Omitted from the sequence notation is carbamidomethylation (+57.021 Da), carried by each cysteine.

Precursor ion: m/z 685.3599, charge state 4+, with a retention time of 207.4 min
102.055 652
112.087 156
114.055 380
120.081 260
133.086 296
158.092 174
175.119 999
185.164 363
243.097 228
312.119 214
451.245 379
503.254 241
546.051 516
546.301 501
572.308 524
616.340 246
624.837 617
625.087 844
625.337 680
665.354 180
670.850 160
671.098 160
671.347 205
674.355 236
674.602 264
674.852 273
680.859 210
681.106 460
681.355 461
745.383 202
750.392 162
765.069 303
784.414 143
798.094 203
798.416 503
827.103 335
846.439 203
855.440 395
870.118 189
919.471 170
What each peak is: 175.119 y1 +R, 503.254 y4 +AQE, 616.340 y5 +L, 745.383 y6 +E, 451.245 y7 2+ +R, 572.308 y9 2+ +LE, 750.392 y12 2+ +VQE, 624.837 y20 4+, 114.055 b1 +[+42.0106]-A, 243.097 b2 +E, 798.416 b13 2+, 919.471 b15 2+ +LE, 665.354 b16 3+ +R, 855.440 b21 3+, 158.092 y1-NH3, 312.119 b3-H2O, 846.439 b14-NH3 2+, 680.859 parent-H2O 4+, 681.106 parent-NH3 4+, 102.055 imm. E, 112.087 imm. R-NH3, 625.087 y20 4+ isotope, 625.337 y20 4+ 2nd isotope, 681.355 parent-NH3 4+ isotope
Proposed sequence: [+42.0106]-AESVERLQQRVQELERELAQER
Conf.: 0.90
Elemental formula: C113H192N38O41
Theoretical neutral mass: 2737.4107 Da
Mass error: -0.1 ppm
Cleavages seen: 9 of 21
Protein match: Ubiquitin-like modifier-activating enzyme 5 (UBA5, Q9GZZ9)
Protein positions: 2-23
Organism: Homo sapiens
Stretches of unproven order: S3-R10, V11-E13, L14-E15, A19-E21

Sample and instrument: The origin of the sample is Homo sapiens. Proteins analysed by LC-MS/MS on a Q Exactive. The sample: method: Q Exactive, LC-MS/MS. The protein sample was treated with trypsin for digestion. These are HCD spectra.